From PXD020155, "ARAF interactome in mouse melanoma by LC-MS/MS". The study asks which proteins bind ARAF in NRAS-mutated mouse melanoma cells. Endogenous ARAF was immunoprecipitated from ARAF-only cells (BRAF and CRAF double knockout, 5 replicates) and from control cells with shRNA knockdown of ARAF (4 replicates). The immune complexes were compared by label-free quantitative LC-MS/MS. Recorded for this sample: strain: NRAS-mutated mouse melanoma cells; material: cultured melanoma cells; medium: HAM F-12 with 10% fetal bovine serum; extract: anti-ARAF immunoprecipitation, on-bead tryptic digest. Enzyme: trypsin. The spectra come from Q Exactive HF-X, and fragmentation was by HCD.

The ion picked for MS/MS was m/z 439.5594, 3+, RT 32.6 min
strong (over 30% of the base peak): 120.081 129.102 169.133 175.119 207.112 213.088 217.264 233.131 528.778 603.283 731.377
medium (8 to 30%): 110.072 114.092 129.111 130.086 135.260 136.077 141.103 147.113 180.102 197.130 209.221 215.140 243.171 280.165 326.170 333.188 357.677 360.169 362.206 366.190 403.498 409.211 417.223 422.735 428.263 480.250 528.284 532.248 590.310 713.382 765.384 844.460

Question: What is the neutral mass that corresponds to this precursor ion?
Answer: 1315.656 Da, where the mass equals 3 times (m/z − 1.00728).

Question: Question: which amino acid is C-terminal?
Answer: Arginine, symbol R.

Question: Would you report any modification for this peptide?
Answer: Yep: oxidation on M1.

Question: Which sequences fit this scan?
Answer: M[Oxidation]LPDLKADNQR - 99%

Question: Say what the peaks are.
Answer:
y1	175.119
y3	417.223
y4	532.248
y5	603.283
y6	731.377
y6^2+	366.190
y7	844.460
y7^2+	422.735
y8^2+	480.250
y9^2+	528.778
y6-17^2+	357.677
b2-64	197.130
b4-64	409.211
a2	233.131
internal LPD	326.170